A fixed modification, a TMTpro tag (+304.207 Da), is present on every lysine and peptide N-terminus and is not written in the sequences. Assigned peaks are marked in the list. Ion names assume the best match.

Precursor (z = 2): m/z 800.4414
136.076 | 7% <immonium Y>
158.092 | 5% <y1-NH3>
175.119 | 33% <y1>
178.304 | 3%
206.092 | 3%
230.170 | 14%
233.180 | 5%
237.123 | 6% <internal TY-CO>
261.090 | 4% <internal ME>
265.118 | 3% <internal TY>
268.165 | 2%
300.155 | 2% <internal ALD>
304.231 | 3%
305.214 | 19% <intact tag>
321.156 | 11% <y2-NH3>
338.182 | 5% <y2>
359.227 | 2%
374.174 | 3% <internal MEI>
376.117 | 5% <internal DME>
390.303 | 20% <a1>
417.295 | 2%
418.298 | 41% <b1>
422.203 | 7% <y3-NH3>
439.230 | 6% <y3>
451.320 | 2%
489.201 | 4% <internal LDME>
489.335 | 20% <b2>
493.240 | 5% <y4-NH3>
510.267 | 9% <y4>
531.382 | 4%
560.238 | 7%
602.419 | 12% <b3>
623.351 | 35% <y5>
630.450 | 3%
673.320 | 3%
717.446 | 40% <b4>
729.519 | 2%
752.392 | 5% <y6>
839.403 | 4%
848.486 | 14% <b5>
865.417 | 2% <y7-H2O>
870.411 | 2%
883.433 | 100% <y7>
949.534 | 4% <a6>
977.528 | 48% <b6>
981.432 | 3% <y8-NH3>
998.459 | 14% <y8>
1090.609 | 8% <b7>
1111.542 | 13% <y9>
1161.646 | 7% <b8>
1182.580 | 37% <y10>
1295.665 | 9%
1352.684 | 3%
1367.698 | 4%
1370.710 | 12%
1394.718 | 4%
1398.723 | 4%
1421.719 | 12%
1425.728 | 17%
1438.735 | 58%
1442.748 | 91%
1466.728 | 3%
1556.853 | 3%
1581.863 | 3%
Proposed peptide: LALDMEIATYR - 0.99
PTMs: only the fixed ones
Precursor mass error: +1.2 ppm
Explained intensity: 66%
Bond coverage: 10 of 10
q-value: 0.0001
Order taken from the database: none

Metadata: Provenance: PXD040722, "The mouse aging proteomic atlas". Sampled organism(s): Mus musculus. Experimental condition: strain: C57BL/6J; genotype: wild type; mixed in run: ages 6, 15, 24 and 30 months. The protease here was trypsin. Note that the instrument was Orbitrap Fusion Lumos.